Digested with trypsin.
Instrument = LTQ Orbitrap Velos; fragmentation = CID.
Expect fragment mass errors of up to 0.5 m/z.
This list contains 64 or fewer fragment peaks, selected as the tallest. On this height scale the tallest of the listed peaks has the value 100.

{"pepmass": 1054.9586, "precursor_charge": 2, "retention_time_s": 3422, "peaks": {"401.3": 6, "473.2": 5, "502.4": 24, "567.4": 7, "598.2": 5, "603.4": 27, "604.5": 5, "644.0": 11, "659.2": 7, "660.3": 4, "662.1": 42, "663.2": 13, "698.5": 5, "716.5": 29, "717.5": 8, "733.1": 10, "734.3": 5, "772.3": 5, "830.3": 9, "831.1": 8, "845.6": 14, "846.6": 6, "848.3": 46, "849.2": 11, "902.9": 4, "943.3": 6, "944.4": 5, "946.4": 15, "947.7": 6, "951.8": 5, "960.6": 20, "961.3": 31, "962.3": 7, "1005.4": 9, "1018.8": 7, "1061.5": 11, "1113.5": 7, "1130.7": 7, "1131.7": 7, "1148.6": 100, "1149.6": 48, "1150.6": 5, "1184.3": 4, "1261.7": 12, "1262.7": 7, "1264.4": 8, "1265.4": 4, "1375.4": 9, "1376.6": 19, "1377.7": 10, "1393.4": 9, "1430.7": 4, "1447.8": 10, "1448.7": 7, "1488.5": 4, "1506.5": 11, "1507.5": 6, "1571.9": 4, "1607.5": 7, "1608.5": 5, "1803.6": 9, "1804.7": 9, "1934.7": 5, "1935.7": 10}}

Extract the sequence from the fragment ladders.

Precursor neutral mass is 2107.903 Da (m/z 1054.9586, charge state 2+).

From a start of water plus a proton (19.018), the y ions read from the C-terminal end:
y 401.3: +382.3 = unidentified residues
y 502.4: +101.1 = T
y 603.4: +101.0 = T
y 716.5: +113.1 = L/I
y 845.6: +129.1 = E
y 946.4: +100.8 = T
y 1061.5: +115.1 = D
y 1148.6: +87.1 = S
y 1261.7: +113.1 = L/I
y 1376.6: +114.9 = D
y 1447.8: +71.2 = A
The gap from the last y ion to the whole peptide (MH+) is 661.1, which corresponds to unidentified residues

b ions: N-terminus first, starting mass one proton (1.007):
b 662.1: +661.1 = unidentified residues
b 733.1: +71.0 = A
b 848.3: +115.2 = D
b 961.3: +113.0 = L/I
b 1264.4: +303.1 = a gap (could be F + R, or M(+15.99) + R, in either order)
b 1393.4: +129.0 = E
b 1506.5: +113.1 = L/I
b 1607.5: +101.0 = T
b 1934.7: +327.2 = unidentified residues
Whole peptide (MH+, less water) minus the last b ion: 156.2 = R

The complement of y 401.3 lies 226.1 from b 1934.7: a gap (could be E + P, or L/I + L/I, in either order)

What the steps support is <661.1>ADLSDTELTT<226.1>R; they leave the rest open. L = Leu or Ile.

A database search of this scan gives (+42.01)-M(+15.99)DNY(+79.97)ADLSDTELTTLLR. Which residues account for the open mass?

661.1: (+42.01)-M(+15.99)DNY(+79.97), 661.145 by calculation
226.1: LL, 226.168 by calculation
Whole peptide: calculated 2107.902 Da, measured 2107.903.

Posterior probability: 0.99
Ions assigned: y3 = 401.3, y4 = 502.4, y5 = 603.4, y5 iso1 = 604.5, b4-H2O = 644.0, b4 = 662.1, b4 iso1 = 663.2, y6-H2O = 698.5, y6 = 716.5, y6 iso1 = 717.5, b5 = 733.1, b5 iso1 = 734.3, b6-H2O = 830.3, y7 = 845.6, y7 iso1 = 846.6, b6 = 848.3, b6 iso1 = 849.2, y15++ = 902.9, b7-H2O = 943.3, y8 = 946.4, y16++ = 960.6, b7 = 961.3, b7 iso1 = 962.3, y9 = 1061.5, y10-H2O = 1130.7, y10-NH3 = 1131.7, y10 = 1148.6, y10 iso1 = 1149.6, y11 = 1261.7, y11 iso1 = 1262.7, b10 = 1264.4, b10 iso1 = 1265.4, b11-H2O = 1375.4, y12 = 1376.6, y12 iso1 = 1377.7, b11 = 1393.4, y13-NH3 = 1430.7, y13 = 1447.8, y13 iso1 = 1448.7, b12-H2O = 1488.5, b12 = 1506.5, b12 iso1 = 1507.5, b13 = 1607.5, b13 iso1 = 1608.5, b15-H2O = 1803.6, b16 = 1934.7